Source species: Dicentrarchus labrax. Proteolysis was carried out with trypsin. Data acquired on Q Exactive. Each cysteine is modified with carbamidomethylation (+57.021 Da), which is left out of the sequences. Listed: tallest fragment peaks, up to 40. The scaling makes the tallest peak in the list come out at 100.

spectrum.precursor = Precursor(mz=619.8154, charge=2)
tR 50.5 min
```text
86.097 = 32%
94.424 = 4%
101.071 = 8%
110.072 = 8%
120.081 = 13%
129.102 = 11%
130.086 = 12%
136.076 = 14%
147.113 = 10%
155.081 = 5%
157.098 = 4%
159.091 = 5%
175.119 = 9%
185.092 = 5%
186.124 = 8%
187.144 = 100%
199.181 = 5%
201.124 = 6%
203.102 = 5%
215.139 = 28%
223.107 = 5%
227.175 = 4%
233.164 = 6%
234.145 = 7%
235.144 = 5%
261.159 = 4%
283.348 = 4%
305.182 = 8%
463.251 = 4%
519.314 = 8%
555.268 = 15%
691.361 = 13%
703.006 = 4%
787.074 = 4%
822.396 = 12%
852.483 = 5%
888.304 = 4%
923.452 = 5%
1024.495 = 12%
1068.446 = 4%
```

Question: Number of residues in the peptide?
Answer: The peptide is 12 residues long.

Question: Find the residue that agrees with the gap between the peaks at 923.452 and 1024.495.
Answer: Delta = 101.043; match: threonine (T) (residue mass 101.048).

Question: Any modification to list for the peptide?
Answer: No, nothing to report.

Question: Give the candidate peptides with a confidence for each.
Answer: TITTMGDTLASK
Assignment confidence: 0.90
Could also be: none found

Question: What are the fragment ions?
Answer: 147.113 y1; 234.145 y2; 305.182 y3; 519.314 y5; 691.361 y7; 822.396 y8; 923.452 y9; 1024.495 y10; 215.139 b2; 129.102 y1-H2O; 130.086 y1-NH3; 187.144 a2; 185.092 internal TT-H2O; 203.102 internal TT; 86.097 imm(L/I)

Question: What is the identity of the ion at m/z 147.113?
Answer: The ion y1 gives the peak at m/z 147.113; it corresponds to the last residue (K), charge 1+.

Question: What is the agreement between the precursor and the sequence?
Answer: The theoretical m/z is 619.8185, which gives an error of -5.0 ppm.

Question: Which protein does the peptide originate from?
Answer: Protein transport protein sec16 (sec16a, A0A8C4E789), residues 1661 to 1672.